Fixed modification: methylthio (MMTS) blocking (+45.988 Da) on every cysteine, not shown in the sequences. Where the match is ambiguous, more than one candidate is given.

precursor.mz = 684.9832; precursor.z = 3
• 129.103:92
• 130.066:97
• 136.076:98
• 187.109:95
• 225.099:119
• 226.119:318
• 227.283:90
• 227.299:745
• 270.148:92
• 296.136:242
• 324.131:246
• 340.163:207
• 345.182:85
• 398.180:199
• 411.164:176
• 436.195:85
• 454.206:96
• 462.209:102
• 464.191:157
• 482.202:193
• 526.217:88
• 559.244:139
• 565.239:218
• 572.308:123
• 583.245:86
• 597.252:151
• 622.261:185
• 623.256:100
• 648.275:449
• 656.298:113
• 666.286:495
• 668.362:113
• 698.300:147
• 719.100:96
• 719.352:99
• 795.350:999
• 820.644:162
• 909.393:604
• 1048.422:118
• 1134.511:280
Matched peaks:
526.217  y4
597.252  y5
698.300  y6
795.350  y7
398.180  y7^2+
909.393  y8
1134.511  y10
187.109  b2
559.244  y10-NH3^2+
270.148  b3-H2O
340.163  int. NPQ
454.206  int. NPQN
Suggested sequence: VSTTSESLNPQNPTATTCR
How sure: probable
Modifications: only the fixed ones | Formula: C81H137N25O33S2 | Theoretical neutral mass: 2051.9252 Da | Precursor mass error: +1.2 ppm | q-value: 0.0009 | Observed mass: 2051.928 Da | Order not fixed by the main ion series: V1-S2, T3-N9, P10-Q11, T16-R19

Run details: This one is from Arabidopsis thaliana. Proteins were proteolysed with trypsin. The mass spectrometer used was Orbitrap Exploris 480, with HCD as the fragmentation method.